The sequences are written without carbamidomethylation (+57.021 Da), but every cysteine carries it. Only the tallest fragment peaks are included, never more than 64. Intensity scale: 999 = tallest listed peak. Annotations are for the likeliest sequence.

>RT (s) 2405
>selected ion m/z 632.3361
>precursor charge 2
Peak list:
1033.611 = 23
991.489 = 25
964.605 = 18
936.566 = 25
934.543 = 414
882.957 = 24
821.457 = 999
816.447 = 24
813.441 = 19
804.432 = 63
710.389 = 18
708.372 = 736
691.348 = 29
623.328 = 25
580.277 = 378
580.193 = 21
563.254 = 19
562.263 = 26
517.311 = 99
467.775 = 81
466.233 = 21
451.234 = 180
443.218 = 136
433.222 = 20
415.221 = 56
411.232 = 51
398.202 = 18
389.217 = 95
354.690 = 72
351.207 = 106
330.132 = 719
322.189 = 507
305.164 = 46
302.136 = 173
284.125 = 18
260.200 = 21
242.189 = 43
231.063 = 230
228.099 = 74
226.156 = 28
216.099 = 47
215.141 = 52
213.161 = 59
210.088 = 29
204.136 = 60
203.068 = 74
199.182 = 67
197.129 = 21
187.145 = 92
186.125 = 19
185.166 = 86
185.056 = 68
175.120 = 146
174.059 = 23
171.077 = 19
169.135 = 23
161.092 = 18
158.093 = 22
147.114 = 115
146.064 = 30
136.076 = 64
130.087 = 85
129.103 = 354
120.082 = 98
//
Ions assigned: 175.120 is y1, 322.189 is y2, 451.234 is y3, 580.277 is y4, 708.372 is y5, 354.690 is y5^2+, 821.457 is y6, 411.232 is y6^2+, 934.543 is y7, 467.775 is y7^2+, 1033.611 is y8, 517.311 is y8^2+, 231.063 is b2, 330.132 is b3, 443.218 is b4, 813.441 is b7, 158.093 is y1-NH3, 305.164 is y2-NH3, 433.222 is y3-H2O, 562.263 is y4-H2O, 563.254 is y4-NH3, 691.348 is y5-NH3, 804.432 is y6-NH3, 203.068 is a2, 302.136 is a3, 415.221 is a4, 623.328 is prec-H2O^2+, 185.166 is int. VI-CO, 213.161 is int. VI, 242.189 is int. LK, 120.082 is imm. F
Top candidate: DDVILKEEFR (confidence 0.99)
Elemental formula: C56H90N14O19 | Protein match: Pleckstrin (PLEK, P08567) | Organism: Homo sapiens | Observed mass: 1262.658 Da | Residues the ladder does not order: none

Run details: The material is from Homo sapiens. Fragmentation type: HCD.